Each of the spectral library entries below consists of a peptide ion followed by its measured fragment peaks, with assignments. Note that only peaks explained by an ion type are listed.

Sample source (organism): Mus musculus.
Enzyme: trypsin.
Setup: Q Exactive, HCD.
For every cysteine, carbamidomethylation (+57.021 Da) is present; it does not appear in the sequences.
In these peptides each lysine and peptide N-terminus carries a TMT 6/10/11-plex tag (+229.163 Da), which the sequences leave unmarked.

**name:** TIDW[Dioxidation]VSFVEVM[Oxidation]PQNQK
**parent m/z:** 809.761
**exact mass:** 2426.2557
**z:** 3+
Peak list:
101.07;0.028 <immonium Q>
102.06;0.050 <immonium E>
120.08;1.000 <immonium F>
198.12;0.074 <int. PQ-28>
201.12;0.080 <int. ID-28>
207.11;0.073 <int. SF-28>
219.15;0.130 <int. FV-28>
226.12;0.285 <int. PQ>
229.12;0.201 <int. ID>
230.17;0.608 <intact tag>
235.11;0.072 <int. SF>
243.11;0.026 <int. QN>
247.11;0.041 <int. VM[Oxidation]>
247.14;0.070 <int. FV>
328.19;0.029 <int. VEV>
331.22;0.079 <b1>
334.18;0.023 <int. VSF>
340.16;0.072 <int. PQN>
358.14;0.070 <int. EVM[Oxidation]-18>
376.15;0.036 <int. EVM[Oxidation]>
376.19;0.025 <int. FVE>
376.28;0.530 <y1>
413.74;0.106 <y5-17^2>
416.31;0.025 <a2>
422.25;0.253 <y5^2>
444.30;0.105 <b2>
468.22;0.021 <int. PQNQ>
486.32;0.038 <y2-18>
487.31;0.087 <y2-17>
504.34;0.248 <y2>
559.33;0.262 <b3>
601.35;0.080 <y3-17>
618.38;0.548 <y3>
729.41;0.115 <y4-17>
746.44;0.072 <y4>
749.40;0.049 <a4>
777.40;0.406 <b4>
788.42;0.029 <precursor-64^3>
788.76;0.048 <precursor-64^3 iso1>
826.47;0.065 <y5-17>
843.49;0.651 <y5>
848.47;0.073 <a5>
876.47;0.199 <b5>
926.53;0.074 <y6-64>
945.49;0.486 <b6-18>
963.50;0.245 <b6>
1082.57;0.037 <a7>
1092.56;0.074 <b7-18>
1110.57;0.143 <b7>
1209.64;0.039 <b8>
1338.68;0.039 <b9>
1339.69;0.042 <b9 iso1>
END
Match probability: 90%

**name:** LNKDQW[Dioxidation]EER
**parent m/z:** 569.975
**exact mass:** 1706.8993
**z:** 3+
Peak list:
102.06;0.104 <immonium E>
112.09;0.125 <immonium R-17>
157.11;0.025 <y1-18>
158.09;0.212 <y1-17>
175.12;0.738 <y1>
230.17;1.000 <intact tag>
286.15;0.056 <y2-18>
287.14;0.063 <y2-17>
304.16;0.468 <y2>
315.26;0.119 <a1>
343.25;0.163 <b1>
407.78;0.056 <b3^2>
429.30;0.054 <a2>
457.30;0.086 <b2>
465.30;0.611 <b4^2>
472.31;0.019 <int. NK>
529.32;0.158 <b5^2>
564.30;0.026 <precursor-17^3>
587.34;0.049 <int. NKD>
634.25;0.296 <y4-17>
638.36;0.166 <b6^2>
683.33;0.062 <y8^2>
702.88;0.049 <b7^2>
703.38;0.052 <b7^2 iso1>
761.32;0.069 <y5-18>
779.33;0.168 <y5>
894.36;0.024 <y6>
END
Match probability: 90%